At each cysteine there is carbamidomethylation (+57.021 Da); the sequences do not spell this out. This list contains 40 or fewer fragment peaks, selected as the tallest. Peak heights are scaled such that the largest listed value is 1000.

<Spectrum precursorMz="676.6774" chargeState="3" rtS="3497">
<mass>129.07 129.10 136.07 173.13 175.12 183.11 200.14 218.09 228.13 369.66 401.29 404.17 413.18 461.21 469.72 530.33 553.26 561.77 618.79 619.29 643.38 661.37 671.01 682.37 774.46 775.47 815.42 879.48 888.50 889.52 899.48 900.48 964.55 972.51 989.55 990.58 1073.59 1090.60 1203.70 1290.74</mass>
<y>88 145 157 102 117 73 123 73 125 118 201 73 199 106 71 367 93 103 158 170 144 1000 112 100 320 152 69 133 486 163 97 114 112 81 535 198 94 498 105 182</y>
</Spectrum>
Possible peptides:
1. [+42.0106]-NNKDSHSLTTNIMEILR (very strong)
Chemical formula: C84H142N26O30S; Theoretical neutral mass: 2027.0106 Da; Precursor error: -0.1 ppm; Bond coverage: 11 of 16; Taxon: Homo sapiens; Order not fixed by the main ion series: N1-K3, D4-H6
Matched peaks: 129.07 -> a(1), 175.12 -> y(1), 200.14 -> int. NI-CO, 228.13 -> int. NI, 369.66 -> b(6)++, 401.29 -> y(3), 404.17 -> b(7)-H2O++, 413.18 -> b(7)++, 461.21 -> b(8)-NH3++, 469.72 -> b(8)++, 530.33 -> y(4), 561.77 -> b(10)-H2O++, 618.79 -> b(11)-H2O++, 619.29 -> b(11)-NH3++, 661.37 -> y(5), 671.01 -> precursor-NH3+++, 774.46 -> y(6), 815.42 -> y(14)++, 888.50 -> y(7), 972.51 -> y(8)-NH3, 989.55 -> y(8), 1090.60 -> y(9)

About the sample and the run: Sample from Homo sapiens. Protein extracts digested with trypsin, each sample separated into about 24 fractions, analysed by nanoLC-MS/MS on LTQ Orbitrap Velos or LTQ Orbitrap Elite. Protease: trypsin. Fragment ions were generated by HCD.